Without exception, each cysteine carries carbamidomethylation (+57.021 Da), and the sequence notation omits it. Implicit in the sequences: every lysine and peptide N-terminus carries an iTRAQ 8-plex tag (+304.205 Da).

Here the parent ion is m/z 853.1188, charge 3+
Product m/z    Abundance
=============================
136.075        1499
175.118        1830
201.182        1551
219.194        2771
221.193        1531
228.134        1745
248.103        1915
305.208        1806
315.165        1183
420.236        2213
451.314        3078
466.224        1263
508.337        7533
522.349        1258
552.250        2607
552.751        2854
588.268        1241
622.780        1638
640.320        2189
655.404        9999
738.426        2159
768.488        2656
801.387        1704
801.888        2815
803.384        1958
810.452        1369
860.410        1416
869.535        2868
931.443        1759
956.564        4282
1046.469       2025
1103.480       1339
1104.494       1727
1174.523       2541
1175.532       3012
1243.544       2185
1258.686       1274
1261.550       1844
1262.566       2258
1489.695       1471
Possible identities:
1. N[+0.9840]GYYGADGASLNLSTLFGK	0.99
PTMs: deamidation on N1; Formula: C101[13C]14H177N27[15N]2O36; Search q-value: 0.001; From protein: Rab GDP dissociation inhibitor (PTTT1_LOCUS21044, A0A8J9S678); Measured neutral mass: 2556.335 Da; Order not fixed by the main ion series: G2-Y3, L11-L13
Marked peaks:
immonium Y: 136.075
internal LN: 228.134
whole tag: 305.208
internal SLN: 315.165
b1: 420.236
y1: 451.314
y2: 508.337
b3: 640.320
y3: 655.404
y4: 768.488
b4: 803.384
b5: 860.410
y5: 869.535
b6: 931.443
y6: 956.564
b7: 1046.469
b8: 1103.480
b9: 1174.523
b9 isotope: 1175.532
b10-H2O: 1243.544
b10: 1261.550

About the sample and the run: The biological source of the sample is Phaeodactylum tricornutum. Recorded for this sample: material: cells. Digestion: trypsin. Run on LTQ Orbitrap Velos.